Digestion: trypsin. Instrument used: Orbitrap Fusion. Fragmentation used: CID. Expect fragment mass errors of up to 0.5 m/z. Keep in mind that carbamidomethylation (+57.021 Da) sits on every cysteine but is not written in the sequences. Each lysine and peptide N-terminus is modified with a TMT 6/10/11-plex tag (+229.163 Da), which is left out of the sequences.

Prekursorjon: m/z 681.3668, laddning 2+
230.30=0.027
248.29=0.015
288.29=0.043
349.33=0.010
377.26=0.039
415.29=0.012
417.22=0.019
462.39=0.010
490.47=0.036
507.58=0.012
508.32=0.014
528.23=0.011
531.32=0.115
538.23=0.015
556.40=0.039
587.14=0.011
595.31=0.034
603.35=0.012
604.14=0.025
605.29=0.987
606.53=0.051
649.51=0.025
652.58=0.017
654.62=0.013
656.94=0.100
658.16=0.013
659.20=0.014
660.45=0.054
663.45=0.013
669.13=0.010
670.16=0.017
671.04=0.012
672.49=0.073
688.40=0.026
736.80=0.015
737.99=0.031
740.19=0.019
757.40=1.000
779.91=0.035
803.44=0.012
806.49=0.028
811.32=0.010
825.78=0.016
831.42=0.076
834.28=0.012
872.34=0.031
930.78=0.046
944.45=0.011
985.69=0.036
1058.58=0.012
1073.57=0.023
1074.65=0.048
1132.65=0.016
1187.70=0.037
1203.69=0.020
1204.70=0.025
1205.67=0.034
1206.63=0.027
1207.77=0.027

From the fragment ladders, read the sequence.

Precursor m/z 681.3668 at 2+ works out to 1360.719 Da neutral mass.

y ions, from the C-terminus, starting at water plus a proton (19.018):
y 531.32: +512.30 = a stretch of undetermined residues
y 660.45: +129.13 = E
y 757.40: +96.95 = P
y 872.34: +114.94 = D
y 985.69: +113.35 = L/I
From the final y ion to the full peptide (MH+): 376.04 = F with the terminal +229.16

Reading the b ions from the N-terminus, with a proton (1.007) as the start:
b1 377.26: +376.25 = F with the terminal +229.16
b2 490.47: +113.21 = L/I
b3 605.29: +114.82 = D
b5 831.42: +226.13 = a gap (could be E + P, or L/I + L/I, in either order)
b6 930.78: +99.36 = V
b8 1187.70: +256.92 = a gap (could be A + W, or C(+57.02) + P, or E + Q, or R + T, in either order)
From the end of the b ladder to the whole peptide (MH+, less water): 156.02 = R

The steps fix FLDPEV[256.92]R, where a mass stands for residues that they leave open. Each L may be isoleucine.

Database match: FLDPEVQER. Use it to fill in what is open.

Gap 256.92 -> QE (257.101)
Peptide mass: 1360.719 Da (calculated).

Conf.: 99%
Fragment annotation: 531.32 is y4, 660.45 is y5, 757.40 is y6, 872.34 is y7, 985.69 is y8, 377.26 is b1, 490.47 is b2, 605.29 is b3, 831.42 is b5, 930.78 is b6, 1187.70 is b8, 672.49 is precursor-H2O²⁺